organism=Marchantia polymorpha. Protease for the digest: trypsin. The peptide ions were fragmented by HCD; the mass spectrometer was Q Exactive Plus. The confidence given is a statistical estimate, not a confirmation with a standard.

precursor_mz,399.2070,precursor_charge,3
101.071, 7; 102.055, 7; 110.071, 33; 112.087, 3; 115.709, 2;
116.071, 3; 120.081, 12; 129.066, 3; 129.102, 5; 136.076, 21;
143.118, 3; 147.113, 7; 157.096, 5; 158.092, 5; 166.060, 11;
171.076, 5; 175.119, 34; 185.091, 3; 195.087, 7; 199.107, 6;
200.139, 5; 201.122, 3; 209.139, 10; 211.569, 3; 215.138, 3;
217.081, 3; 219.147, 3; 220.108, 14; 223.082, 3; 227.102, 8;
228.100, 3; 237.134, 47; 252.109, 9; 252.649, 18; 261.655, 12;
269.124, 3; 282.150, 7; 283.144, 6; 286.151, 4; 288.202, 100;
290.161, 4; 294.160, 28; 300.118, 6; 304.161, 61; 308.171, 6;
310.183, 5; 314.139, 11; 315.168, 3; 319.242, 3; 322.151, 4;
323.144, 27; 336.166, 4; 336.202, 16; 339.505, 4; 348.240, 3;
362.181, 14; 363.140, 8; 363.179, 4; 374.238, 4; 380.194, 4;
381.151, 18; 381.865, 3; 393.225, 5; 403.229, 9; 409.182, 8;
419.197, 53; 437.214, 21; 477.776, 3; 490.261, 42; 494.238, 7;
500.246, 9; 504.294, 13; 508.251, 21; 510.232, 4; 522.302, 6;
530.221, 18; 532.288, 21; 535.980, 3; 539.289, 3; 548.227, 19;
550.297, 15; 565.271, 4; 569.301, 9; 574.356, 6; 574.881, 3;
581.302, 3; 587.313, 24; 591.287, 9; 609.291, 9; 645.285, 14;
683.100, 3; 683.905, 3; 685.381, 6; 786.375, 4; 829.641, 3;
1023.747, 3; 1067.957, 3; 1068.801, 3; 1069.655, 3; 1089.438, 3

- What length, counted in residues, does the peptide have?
  Residue count: 11.

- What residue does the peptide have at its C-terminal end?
  The residue is arginine (R).

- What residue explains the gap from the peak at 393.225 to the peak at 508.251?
  Subtraction gives 115.026, which matches the residue mass of aspartate (D) (115.027).

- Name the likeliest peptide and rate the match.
  VHVGDTPSDIR (99%)

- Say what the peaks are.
  110.071 imm(H); 112.087 imm(R-NH3); 158.092 y1-NH3; 175.119 y1; 209.139 a2; 237.134 b2; 288.202 y2; 294.160 y5^2; 300.118 internal PSD; 336.202 b3; 393.225 b4; 403.229 y3; 409.182 internal HVGD; 490.261 y4; 508.251 b5; 569.301 y5-H2O; 587.313 y5; 591.287 b6-H2O
Looks chimeric with: EIHGLPEDER [z=3] - 304.161 y2; 380.194 b3; 437.214 b4; 548.227 y4; 550.297 b5; 645.285 y5